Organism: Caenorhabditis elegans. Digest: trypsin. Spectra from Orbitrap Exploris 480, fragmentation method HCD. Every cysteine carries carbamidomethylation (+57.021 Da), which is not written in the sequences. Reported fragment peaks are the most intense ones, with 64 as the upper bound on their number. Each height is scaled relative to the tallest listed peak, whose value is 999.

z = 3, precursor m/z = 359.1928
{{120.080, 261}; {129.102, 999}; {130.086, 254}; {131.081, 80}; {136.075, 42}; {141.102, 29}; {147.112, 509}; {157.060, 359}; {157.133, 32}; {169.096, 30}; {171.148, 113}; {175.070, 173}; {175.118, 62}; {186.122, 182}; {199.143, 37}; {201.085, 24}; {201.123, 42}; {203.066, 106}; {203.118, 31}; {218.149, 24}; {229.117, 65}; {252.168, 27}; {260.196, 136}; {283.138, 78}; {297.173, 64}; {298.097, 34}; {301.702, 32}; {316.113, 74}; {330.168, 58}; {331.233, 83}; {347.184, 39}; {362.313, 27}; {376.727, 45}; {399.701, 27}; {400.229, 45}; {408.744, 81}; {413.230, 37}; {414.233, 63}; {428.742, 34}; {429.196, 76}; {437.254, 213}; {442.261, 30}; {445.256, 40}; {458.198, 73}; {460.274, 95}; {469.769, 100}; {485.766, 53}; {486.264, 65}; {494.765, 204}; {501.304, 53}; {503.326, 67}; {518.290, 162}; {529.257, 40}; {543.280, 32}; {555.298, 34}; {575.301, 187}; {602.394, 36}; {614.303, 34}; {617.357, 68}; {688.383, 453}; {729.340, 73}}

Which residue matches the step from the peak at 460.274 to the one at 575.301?
Gap 115.027: aspartate (D), residue mass 115.027.

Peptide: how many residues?
A total of 10 residues.

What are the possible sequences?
{"SDGKLDEAIK": 0.99}

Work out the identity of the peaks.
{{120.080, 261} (?); {129.102, 999} (y1-H2O); {130.086, 254} (y1-NH3); {131.081, 80} (?); {136.075, 42} (?); {141.102, 29} (?); {147.112, 509} (y1); {157.060, 359} (?); {157.133, 32} (?); {169.096, 30} (?); {171.148, 113} (?); {175.070, 173} (a2); {175.118, 62} (?); {186.122, 182} (internal-GK); {199.143, 37} (?); {201.085, 24} (internal-EA); {201.123, 42} (internal-LD-CO); {203.066, 106} (b2); {203.118, 31} (?); {218.149, 24} (?); {229.117, 65} (internal-LD); {252.168, 27} (?); {260.196, 136} (y2); {283.138, 78} (?); {297.173, 64} (?); {298.097, 34} (?); {301.702, 32} (?); {316.113, 74} (internal-DEA); {330.168, 58} (?); {331.233, 83} (y3); {347.184, 39} (?); {362.313, 27} (?); {376.727, 45} (?); {399.701, 27} (?); {400.229, 45} (y7-NH3^2); {408.744, 81} (y7^2); {413.230, 37} (?); {414.233, 63} (internal-DGKL); {428.742, 34} (y8-NH3^2); {429.196, 76} (internal-LDEA); {437.254, 213} (y8^2); {442.261, 30} (y4-H2O); {445.256, 40} (?); {458.198, 73} (?); {460.274, 95} (y4); {469.769, 100} (?); {485.766, 53} (y9-H2O^2); {486.264, 65} (y9-H2O^2+i); {494.765, 204} (y9^2); {501.304, 53} (?); {503.326, 67} (?); {518.290, 162} (?); {529.257, 40} (?); {543.280, 32} (?); {555.298, 34} (?); {575.301, 187} (y5); {602.394, 36} (?); {614.303, 34} (?); {617.357, 68} (?); {688.383, 453} (y6); {729.340, 73} (?)}